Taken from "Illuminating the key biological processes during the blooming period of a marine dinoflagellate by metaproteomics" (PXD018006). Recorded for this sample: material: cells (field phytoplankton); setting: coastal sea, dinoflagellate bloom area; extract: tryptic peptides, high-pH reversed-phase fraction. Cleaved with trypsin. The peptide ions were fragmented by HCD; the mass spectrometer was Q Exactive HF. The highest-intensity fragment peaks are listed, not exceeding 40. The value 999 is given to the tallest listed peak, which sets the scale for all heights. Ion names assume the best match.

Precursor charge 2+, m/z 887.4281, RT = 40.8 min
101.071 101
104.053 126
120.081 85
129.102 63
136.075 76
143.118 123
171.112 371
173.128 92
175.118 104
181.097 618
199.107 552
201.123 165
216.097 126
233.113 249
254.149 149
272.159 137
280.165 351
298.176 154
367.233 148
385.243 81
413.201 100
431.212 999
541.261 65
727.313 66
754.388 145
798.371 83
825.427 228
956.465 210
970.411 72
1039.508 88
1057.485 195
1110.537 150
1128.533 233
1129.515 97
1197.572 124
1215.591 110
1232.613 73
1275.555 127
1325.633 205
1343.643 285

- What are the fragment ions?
  - 233.113: y2
- 431.212: y4
- 171.112: b2
- 754.388: b7
- 825.427: b8
- 956.465: b9
- 1215.591: b12
- 1343.643: b13
- 413.201: y4-H2O
- 541.261: y5-H2O
- 1039.508: b10-H2O
- 1110.537: b11-H2O
- 1197.572: b12-H2O
- 1325.633: b13-H2O
- 143.118: a2
- 173.128: int TV-CO
- 181.097: int PT-H2O
- 199.107: int PT
- 201.123: int TV
- 216.097: int SQ
- 280.165: int PTV-H2O
- 298.176: int PTV
- 101.071: immonium Q
- 104.053: immonium M

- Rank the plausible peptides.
  GLMTTIHAMTASQPTVD
Estimated probability: 0.90
Lower-ranked matches: GLTMTIHAMTASQPTVD - 0.05

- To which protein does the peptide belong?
  Glyceraldehyde-3-phosphate dehydrogenase (GAPDH, T2B2L6), residues 153 to 169; the same sequence is also encoded elsewhere (other genes: 8).

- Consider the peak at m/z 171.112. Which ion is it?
  The m/z 171.112 peak is b2, meaning the first 2 residues (GL), charge 1+.

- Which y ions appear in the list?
  y2 and y4.